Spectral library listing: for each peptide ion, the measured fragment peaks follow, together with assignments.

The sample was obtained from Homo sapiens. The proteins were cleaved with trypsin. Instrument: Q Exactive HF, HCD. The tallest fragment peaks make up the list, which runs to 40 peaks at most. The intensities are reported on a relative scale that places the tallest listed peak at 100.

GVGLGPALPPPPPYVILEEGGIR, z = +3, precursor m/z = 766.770
• 175.119 (26) y1
• 213.123 (18)
• 214.118 (18) b3
• 342.166 (38)
• 381.729 (49)
• 402.246 (32) y4
• 430.254 (26)
• 455.244 (17)
• 478.781 (21)
• 531.289 (43) y5
• 613.114 (18)
• 621.338 (17)
• 642.397 (20)
• 647.389 (66) b8-H2O
• 649.329 (19)
• 660.330 (77) y6
• 665.397 (66) b8
• 671.873 (69) y12^2
• 672.868 (19)
• 720.399 (68) y13^2
• 748.406 (23)
• 762.451 (41) b9
• 768.925 (28) y14^2
• 773.416 (88) y7
• 796.465 (51)
• 817.454 (21) y15^2
• 852.533 (49)
• 859.503 (19) b10
• 865.997 (19)
• 886.499 (73) y8
• 922.544 (19)
• 924.561 (17)
• 985.569 (39) y9
• 1061.622 (17)
• 1148.633 (23) y10
• 1245.683 (100) y11
• 1342.736 (71) y12
• 1344.765 (20)
• 1439.800 (28) y13
• 1440.782 (28)
Assignment confidence: 0.99

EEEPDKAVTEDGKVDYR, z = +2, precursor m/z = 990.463
• 175.119 (8) y1
• 213.087 (7) internal PD
• 241.081 (8) b2-H2O
• 259.092 (6) b2
• 338.182 (100) y2
• 341.182 (28) internal PDK
• 412.218 (9) internal PDKA
• 453.209 (7) y3
• 511.286 (11) internal PDKAV
• 690.864 (11) y12^2
• 737.392 (41) y6
• 781.334 (13) b7-H2O
• 782.327 (7) b7-NH3
• 796.899 (39) y14^2
• 799.340 (12) b7
• 830.205 (6)
• 849.063 (6)
• 852.415 (26) y7
• 861.419 (6) y15^2
• 861.919 (9) y15^2 iso1
• 878.128 (7)
• 886.037 (6)
• 898.435 (9)
• 899.256 (8)
• 914.475 (11)
• 924.211 (6)
• 930.922 (6)
• 935.233 (9)
• 944.102 (6)
• 972.493 (9)
• 973.476 (8)
• 981.458 (44) y8
• 1082.510 (46) y9
• 1181.582 (34) y10
• 1243.538 (7) b11
• 1252.618 (39) y11
• 1380.712 (7) y12
• 1592.802 (9) y14
• 1593.785 (10)
• 1642.744 (13) b15
Assignment confidence: 0.99